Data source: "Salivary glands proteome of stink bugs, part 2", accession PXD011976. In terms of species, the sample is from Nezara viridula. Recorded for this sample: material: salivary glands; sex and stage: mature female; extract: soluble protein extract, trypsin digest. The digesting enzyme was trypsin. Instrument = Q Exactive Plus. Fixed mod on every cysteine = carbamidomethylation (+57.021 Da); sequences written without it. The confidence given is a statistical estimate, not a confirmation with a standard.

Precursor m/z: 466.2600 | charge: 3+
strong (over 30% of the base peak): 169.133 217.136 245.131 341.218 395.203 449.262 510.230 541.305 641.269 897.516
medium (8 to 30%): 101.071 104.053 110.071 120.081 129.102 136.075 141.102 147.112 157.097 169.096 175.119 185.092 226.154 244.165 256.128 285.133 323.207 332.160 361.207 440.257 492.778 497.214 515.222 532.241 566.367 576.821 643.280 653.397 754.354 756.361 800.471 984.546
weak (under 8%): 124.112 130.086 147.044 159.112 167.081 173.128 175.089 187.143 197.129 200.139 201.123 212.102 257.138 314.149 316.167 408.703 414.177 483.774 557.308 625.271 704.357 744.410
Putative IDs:
  LMAPSPFSPKPPK: 0.99
PTMs: none
Chemical formula: C66H105N15O16S
Calculated monoisotopic mass: 1395.7584 Da
Matched intensity: 63%
Source protein: Lipase maturation factor (NEZAVI_LOCUS13914, A0A9P0HPM0)
Taxon: Nezara viridula
Precursor neutral mass: 1395.758 Da
Annotation:
mz,ion
104.053,imm. M
120.081,imm. F
129.102,y1-H2O
130.086,y1-NH3
141.102,int AP-CO
147.112,y1
157.097,int PS-CO
167.081,int PS-H2O
169.096,int AP
185.092,int PS
217.136,a2
226.154,y2-H2O
244.165,y2
245.131,b2
256.128,int APS
314.149,int SPF-H2O
316.167,b3
323.207,y3-H2O
332.160,int SPF
341.218,y3
361.207,y10+++
440.257,y8-H2O++
449.262,y8++
483.774,y9-H2O++
492.778,y9++
541.305,y10++
557.308,int PFSPK
566.367,y5
576.821,y11++
653.397,y6
800.471,y7
897.516,y8
984.546,y9